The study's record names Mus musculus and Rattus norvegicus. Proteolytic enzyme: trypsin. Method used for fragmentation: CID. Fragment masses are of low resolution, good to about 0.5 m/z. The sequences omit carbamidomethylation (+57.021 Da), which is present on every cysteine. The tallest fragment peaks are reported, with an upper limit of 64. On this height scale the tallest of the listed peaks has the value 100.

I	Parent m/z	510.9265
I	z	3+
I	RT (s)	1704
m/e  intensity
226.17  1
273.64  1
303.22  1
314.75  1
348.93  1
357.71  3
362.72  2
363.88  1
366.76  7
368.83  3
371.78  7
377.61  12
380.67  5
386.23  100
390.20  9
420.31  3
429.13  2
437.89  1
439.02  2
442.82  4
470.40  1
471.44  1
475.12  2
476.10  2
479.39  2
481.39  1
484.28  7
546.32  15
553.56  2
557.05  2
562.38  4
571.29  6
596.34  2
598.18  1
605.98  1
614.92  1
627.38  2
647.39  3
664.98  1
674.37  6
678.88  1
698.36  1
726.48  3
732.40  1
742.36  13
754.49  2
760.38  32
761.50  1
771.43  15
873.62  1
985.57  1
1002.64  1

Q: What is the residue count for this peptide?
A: It contains 13 residues.

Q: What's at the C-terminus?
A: Arginine [R].

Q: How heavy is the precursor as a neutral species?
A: By the relation M = (m/z − 1.00728) × 3, M is 1529.758 Da.

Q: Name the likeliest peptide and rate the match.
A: TTHYGSLPQK(+27.99)SQR
Estimated confidence: fairly confident

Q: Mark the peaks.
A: 371.78: b7-H2O++, 377.61: y6-H2O++ or y6-NH3++, 380.67: b7++, 386.23: y6++, 390.20: y3, 420.31: b8-H2O++, 429.13: b8++, 442.82: y7++, 484.28: b9-H2O++, 546.32: y4, 562.38: b10-H2O++, 571.29: b10++, 647.39: b6, 674.37: y5, 742.36: b7-H2O, 760.38: b7, 761.50: b7 13C, 771.43: y6

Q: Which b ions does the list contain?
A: b6, b7, b8 and b10.